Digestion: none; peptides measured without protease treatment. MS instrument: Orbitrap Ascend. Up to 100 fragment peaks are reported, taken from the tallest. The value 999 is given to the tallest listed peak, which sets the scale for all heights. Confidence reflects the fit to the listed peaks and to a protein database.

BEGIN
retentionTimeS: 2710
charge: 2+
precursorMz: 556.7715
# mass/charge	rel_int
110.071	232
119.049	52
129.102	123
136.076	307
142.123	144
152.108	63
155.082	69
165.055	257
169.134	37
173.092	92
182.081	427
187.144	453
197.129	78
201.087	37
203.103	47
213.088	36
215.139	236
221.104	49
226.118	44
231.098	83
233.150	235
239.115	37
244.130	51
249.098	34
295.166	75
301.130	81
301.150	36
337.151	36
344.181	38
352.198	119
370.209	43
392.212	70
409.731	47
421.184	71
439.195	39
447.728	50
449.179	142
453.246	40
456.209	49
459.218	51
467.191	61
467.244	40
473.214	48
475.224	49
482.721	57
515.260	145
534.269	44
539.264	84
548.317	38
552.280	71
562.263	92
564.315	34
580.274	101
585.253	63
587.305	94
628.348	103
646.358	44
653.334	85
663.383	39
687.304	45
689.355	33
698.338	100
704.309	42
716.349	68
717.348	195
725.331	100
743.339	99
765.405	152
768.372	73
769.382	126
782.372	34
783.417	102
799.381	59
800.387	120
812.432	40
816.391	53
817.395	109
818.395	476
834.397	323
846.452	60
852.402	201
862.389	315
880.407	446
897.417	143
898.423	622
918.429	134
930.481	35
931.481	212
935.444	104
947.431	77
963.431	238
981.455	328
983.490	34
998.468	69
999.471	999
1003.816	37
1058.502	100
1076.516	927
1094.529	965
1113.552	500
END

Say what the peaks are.
y2 233.150, y3 370.209, y5 646.358, y6 783.417, y6++ 392.212, y8 983.490, b2 201.087, b4 467.191, b5 580.274, b6 743.339, b7 880.407, b8 981.455, y2-H2O 215.139, y3-H2O 352.198, y4-H2O 515.260, y5-H2O 628.348, y6-H2O 765.405, y7-H2O++ 447.728, b4-H2O 449.179, b5-H2O 562.263, b6-H2O 725.331, b7-H2O 862.389, b8-H2O 963.431, a2 173.092, a4 439.195, a5 552.280, a7 852.402, immonium H 110.071, immonium Y 136.076

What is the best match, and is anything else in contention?
EAEHLYHTL
Confidence: 99%

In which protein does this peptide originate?
CLIP-associating protein 1 (CLASP1, Q7Z460), residues 520 to 528.

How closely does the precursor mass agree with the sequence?
From the calculated m/z, 556.7722, an error of -1.2 ppm follows.